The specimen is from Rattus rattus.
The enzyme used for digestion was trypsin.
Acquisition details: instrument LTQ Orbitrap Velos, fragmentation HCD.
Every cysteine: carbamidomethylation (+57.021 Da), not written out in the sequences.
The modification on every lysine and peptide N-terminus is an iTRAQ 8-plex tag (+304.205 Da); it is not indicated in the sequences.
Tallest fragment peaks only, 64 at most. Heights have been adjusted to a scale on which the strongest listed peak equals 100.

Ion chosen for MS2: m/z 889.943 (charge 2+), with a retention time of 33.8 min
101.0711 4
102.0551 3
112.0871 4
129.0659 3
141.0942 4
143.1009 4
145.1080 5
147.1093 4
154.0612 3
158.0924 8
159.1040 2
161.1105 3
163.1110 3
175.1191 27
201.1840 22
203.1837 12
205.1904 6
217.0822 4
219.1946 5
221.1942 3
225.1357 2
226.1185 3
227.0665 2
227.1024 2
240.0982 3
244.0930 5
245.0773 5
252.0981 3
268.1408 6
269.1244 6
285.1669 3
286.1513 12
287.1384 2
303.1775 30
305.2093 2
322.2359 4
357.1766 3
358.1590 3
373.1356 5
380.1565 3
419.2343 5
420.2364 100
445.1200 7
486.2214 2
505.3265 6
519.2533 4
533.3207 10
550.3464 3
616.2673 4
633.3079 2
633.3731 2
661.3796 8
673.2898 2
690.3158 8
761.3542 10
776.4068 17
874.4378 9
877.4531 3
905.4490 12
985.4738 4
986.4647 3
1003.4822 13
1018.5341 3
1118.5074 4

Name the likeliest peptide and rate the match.
DLQDELAGNSEQR [almost certain]

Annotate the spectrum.
101.0711  imm(Q)
102.0551  imm(E)
112.0871  imm(R-NH3)
129.0659  internal-AG
158.0924  y1-NH3
175.1191  y1
217.0822  internal-SE
227.0665  internal-DE-H2O
244.0930  internal-QD
245.0773  internal-DE
285.1669  y2-H2O
286.1513  y2-NH3
303.1775  y2
305.2093  tag ion
357.1766  internal-LQD
358.1590  internal-DEL
373.1356  internal-QDE
420.2364  b1
486.2214  internal-LQDE
505.3265  a2
519.2533  y4
533.3207  b2
616.2673  y5-NH3
661.3796  b3
673.2898  y6-NH3
690.3158  y6
761.3542  y7
776.4068  b4
874.4378  y8
877.4531  a5
905.4490  b5
985.4738  y9-H2O
986.4647  y9-NH3
1003.4822  y9
1018.5341  b6
1118.5074  y10

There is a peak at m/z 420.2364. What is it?
m/z 420.2364 is b1: the first residue (D), charge 1+.

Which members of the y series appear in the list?
y1, y2, y4, y6, y7, y8, y9 and y10.

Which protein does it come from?
Structural maintenance of chromosomes protein 3 (Smc3, P97690, Rattus norvegicus), residues 311 to 323 (not unique: other genes encoding it, 1).